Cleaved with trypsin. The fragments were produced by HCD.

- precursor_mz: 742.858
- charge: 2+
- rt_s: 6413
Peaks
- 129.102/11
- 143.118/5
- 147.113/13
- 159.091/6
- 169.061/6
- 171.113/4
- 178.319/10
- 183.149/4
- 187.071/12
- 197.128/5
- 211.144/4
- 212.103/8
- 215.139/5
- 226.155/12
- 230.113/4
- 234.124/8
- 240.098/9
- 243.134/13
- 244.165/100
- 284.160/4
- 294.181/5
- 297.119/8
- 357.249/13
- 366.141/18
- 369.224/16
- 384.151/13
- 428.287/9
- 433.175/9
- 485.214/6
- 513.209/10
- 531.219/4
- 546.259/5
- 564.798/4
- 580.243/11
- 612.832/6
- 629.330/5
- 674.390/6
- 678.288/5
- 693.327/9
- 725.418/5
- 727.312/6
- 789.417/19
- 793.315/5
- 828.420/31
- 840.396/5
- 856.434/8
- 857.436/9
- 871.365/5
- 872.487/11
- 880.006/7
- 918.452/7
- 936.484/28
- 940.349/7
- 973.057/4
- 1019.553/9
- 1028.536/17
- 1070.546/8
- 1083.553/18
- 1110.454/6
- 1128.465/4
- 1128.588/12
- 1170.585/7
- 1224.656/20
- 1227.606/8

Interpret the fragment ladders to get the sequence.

Precursor: m/z 742.858; charge: 2+; neutral mass: 1483.701 Da.

y ions, from the C-terminus, starting at water plus a proton (19.018):
y1 147.113: +128.095 = K
y2 244.165: +97.052 = P
y3 357.249: +113.084 = L/I
y4 428.287: +71.038 = A
y6 674.390: +246.103 = a gap, perhaps M(+15.99) + V
y7 789.417: +115.027 = D
y8 936.484: +147.067 = F
y9 1083.553: +147.069 = F
y10 1170.585: +87.032 = S
y11 1227.606: +57.021 = G
MH+ - last y ion: 257.10 = a gap, perhaps A + W, or C(+57.02) + P, or E + Q

b series, N-terminal residue first, counted from a proton (1.007):
b(n) 187.071: +186.064 = a gap, perhaps W, or A + D, or E + G
b(n) 1128.465: +941.394 = a gap that this step does not resolve
Step from the last b ion to MH+ less water: 338.23 = a gap that this step does not resolve

b 187.071 plus y 1227.606 differs from the neutral mass plus two protons by 71.04 = A

That gives <186.064>AGSFFD<246.103>ALPK; these steps do not settle the rest. L stands for leucine or isoleucine, which have the same mass.

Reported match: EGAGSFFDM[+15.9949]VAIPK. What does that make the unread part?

- EG: calculated 186.064, observed 186.064
- M[+15.9949]V: calculated 246.104, observed 246.103
Whole peptide: calculated 1483.702 Da, measured 1483.701.

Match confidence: confident
Fragment annotation: 129.102 y1-H2O+ | 143.118 internal VA-CO | 147.113 y1+ | 169.061 b2-H2O+ | 171.113 internal VA | 183.149 internal IP-CO | 187.071 b2+ | 211.144 internal IP | 226.155 y2-H2O+ | 230.113 a3+ | 240.098 b3-H2O+ | 244.165 y2+ | 297.119 b4-H2O+ | 357.249 y3+ | 384.151 b5-H2O+ | 428.287 y4+ | 433.175 internal DM[+15.9949]VA | 531.219 b6-H2O+ | 674.390 y6+ | 678.288 b7-H2O+ | 725.418 y7-CH4SO+ | 789.417 y7+ | 793.315 b8-H2O+ | 872.487 y8-CH4SO+ | 936.484 y8+ | 940.349 b9-H2O+ | 1019.553 y9-CH4SO+ | 1083.553 y9+ | 1110.454 b11-H2O+ | 1128.465 b11+ | 1170.585 y10+ | 1227.606 y11+